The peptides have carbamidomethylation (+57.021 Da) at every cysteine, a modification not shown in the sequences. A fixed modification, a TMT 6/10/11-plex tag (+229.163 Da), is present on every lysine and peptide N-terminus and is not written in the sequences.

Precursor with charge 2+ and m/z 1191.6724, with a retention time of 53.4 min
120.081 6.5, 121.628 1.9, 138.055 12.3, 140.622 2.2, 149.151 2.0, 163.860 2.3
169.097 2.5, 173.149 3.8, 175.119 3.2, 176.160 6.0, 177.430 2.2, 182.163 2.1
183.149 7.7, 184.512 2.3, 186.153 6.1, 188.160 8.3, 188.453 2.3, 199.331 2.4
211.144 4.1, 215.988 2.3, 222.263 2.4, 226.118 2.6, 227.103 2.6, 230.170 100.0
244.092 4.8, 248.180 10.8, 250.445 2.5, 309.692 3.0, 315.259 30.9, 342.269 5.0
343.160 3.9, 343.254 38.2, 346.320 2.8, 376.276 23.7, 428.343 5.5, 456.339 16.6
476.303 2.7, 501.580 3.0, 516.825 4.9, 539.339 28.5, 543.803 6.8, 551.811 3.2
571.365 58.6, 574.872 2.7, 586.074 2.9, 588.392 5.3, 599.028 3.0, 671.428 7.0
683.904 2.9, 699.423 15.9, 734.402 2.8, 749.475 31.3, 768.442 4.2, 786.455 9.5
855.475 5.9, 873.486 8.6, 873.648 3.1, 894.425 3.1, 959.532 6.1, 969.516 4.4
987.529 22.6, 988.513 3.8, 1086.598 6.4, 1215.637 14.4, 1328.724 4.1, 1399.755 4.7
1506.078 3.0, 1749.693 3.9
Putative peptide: IIDQSSNVEIASFPIYK (0.99)
Calculated mass: 2381.3248 Da; Precursor mass error: +2.3 ppm; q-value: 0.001; Protein match: RAB GTPase activating protein 1-like (Rabgap1l, A0A8I6AXS5)
Ions assigned: 376.276: y1; 539.339: y2; 749.475: y4; 343.254: b1; 456.339: b2; 571.365: b3; 699.423: b4; 786.455: b5; 873.486: b6; 987.529: b7; 1086.598: b8; 1215.637: b9; 1328.724: b10; 1399.755: b11; 768.442: b5-H2O; 855.475: b6-H2O; 969.516: b7-H2O; 315.259: a1; 428.343: a2; 671.428: a4; 959.532: a7; 183.149: int PI-CO; 211.144: int PI; 244.092: int DQ; 343.160: int NVE; 120.081: immonium F; 230.170: whole tag

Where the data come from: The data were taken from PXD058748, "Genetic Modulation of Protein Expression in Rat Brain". In terms of species, the sample is from Rattus norvegicus. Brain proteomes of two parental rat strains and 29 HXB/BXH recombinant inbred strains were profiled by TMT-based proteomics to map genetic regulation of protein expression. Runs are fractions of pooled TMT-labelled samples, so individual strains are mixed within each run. Conditions of this sample: material: whole brain. Digest: trypsin. Instrument and fragmentation method: Orbitrap Fusion, HCD.